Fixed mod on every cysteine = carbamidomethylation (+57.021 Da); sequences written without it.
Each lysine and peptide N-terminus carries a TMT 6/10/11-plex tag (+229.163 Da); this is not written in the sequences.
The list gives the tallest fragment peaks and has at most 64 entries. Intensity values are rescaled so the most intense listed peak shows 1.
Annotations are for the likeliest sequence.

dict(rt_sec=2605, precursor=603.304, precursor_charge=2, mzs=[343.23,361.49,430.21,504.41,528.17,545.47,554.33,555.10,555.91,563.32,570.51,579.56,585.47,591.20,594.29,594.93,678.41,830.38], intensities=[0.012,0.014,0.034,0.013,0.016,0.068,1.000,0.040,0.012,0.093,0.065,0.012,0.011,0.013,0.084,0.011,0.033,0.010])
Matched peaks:
y3	504.41
y5	678.41
b6	830.38
b2-H3PO4	430.21
p-H3PO4^2	554.33
p-H2O^2	594.29
Peptide: MS(+79.97)SSGAK
P(correct): 98%
Modifications: phosphorylation on S2
Theoretical neutral mass: 1204.5929 Da
Intensity explained: 76%
Backbone bonds with an ion: 3 of 6
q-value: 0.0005
From protein: 2',3'-cyclic-nucleotide 3'-phosphodiesterase (Cnp, P16330)
Position in protein: 21-27
Organism: Mus musculus
Neutral mass: 1204.593 Da
Residues the ladder does not order: M1-S2, G5-A6

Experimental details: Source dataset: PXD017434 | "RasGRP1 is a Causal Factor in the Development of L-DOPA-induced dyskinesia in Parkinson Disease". Sampled organism(s): Mus musculus. The sample: material: striatum; treatment: L-DOPA; extract: phosphopeptide enrichment (Fe-NTA). The protease used was trypsin. Fragmentation: CID; instrument: Orbitrap Fusion. Fragment m/z values are accurate only to about 0.5.